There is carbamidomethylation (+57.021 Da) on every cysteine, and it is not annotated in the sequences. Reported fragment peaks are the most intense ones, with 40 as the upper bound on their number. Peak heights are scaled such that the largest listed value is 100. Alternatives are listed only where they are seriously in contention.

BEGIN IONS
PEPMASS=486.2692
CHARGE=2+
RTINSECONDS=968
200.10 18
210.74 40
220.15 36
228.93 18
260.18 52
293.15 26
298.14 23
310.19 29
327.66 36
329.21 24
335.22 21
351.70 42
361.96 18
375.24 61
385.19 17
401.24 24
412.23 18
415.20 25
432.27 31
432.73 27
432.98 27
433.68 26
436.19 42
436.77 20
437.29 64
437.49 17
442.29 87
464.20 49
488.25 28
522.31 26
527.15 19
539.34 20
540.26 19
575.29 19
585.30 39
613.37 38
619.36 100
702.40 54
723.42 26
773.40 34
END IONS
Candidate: R[Label:13C(6)]PS[Phospho]LPPSK[Label:2H(4)]
ID confidence: confident, 99%
Modifications: a heavy SILAC label on R1, phosphorylation on S3 and a SILAC label on K8; Theoretical neutral mass: 970.5246 Da; Mass error: -0.8 ppm; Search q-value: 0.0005; Protein's organism: Homo sapiens
Labelled peaks: y3 335.22 | y4 432.27 | b2 260.18 | b4 540.26 | b3-H3PO4 329.21 | b4-H3PO4 442.29 | b5-H3PO4 539.34 | b7-H3PO4 723.42

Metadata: Derived from Homo sapiens. Conditions of this sample: strain: Jurkat (CD22BBz CAR clone) co-incubated with NALM6; material: cells; time: 15 min co-incubation; extract: phosphopeptides (TiO2 and Fe-NTA enrichment); fraction: high pH fraction 5. The protease here was trypsin. Data were collected with HCD fragmentation on Q Exactive HF-X.